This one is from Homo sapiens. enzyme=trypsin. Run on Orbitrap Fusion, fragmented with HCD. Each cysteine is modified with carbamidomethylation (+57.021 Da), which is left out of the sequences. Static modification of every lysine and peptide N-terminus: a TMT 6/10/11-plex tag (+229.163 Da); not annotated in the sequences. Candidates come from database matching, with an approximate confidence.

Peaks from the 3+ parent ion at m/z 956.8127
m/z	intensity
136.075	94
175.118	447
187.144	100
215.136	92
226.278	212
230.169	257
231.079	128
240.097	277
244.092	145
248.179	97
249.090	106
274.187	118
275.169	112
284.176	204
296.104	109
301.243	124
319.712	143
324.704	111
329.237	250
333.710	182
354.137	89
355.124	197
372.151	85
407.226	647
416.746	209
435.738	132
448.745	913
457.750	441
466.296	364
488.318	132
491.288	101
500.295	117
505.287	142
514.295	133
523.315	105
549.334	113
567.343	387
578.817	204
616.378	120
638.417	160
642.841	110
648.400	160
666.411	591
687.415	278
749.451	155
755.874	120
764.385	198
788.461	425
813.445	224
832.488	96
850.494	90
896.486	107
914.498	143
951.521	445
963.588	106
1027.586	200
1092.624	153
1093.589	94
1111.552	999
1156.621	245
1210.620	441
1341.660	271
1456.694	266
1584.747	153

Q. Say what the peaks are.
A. {"175.118": "y1", "274.187": "y2", "488.318": "y4", "616.378": "y5", "687.415": "y6", "788.461": "y7", "951.521": "y8", "1111.552": "y9", "1210.620": "y10", "1341.660": "y11", "1456.694": "y12", "1584.747": "y13", "329.237": "b1", "466.296": "b2", "567.343": "b3", "284.176": "b3 2+", "666.411": "b4", "333.710": "b4 2+", "813.445": "b5", "407.226": "b5 2+", "914.498": "b6", "457.750": "b6 2+", "1027.586": "b7", "514.295": "b7 2+", "1156.621": "b8", "578.817": "b8 2+", "642.841": "b9 2+", "764.385": "b11 2+", "549.334": "b3-H2O", "275.169": "b3-H2O 2+", "648.400": "b4-H2O", "324.704": "b4-H2O 2+", "749.451": "b5-CH4SO", "850.494": "b6-CH4SO", "896.486": "b6-H2O", "448.745": "b6-H2O 2+", "505.287": "b7-H2O 2+", "1092.624": "b8-CH4SO", "755.874": "b11-NH3 2+", "301.243": "a1", "638.417": "a4", "187.144": "TL-CO internal", "215.136": "TL internal", "231.079": "M[Oxidation]T-H2O internal", "244.092": "QD internal", "249.090": "M[Oxidation]T internal", "372.151": "QQD internal", "136.075": "imm Y", "230.169": "intact tag"}

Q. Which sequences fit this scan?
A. VHTVM[Oxidation]TLEQQDMVCYTAQTLVR
Estimated probability: 99%

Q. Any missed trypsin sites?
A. No site was missed.

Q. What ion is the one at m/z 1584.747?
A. Assignment for m/z 1584.747: y13, i.e. the last 13 residues (QDMVCYTAQTLVR), charge 1+.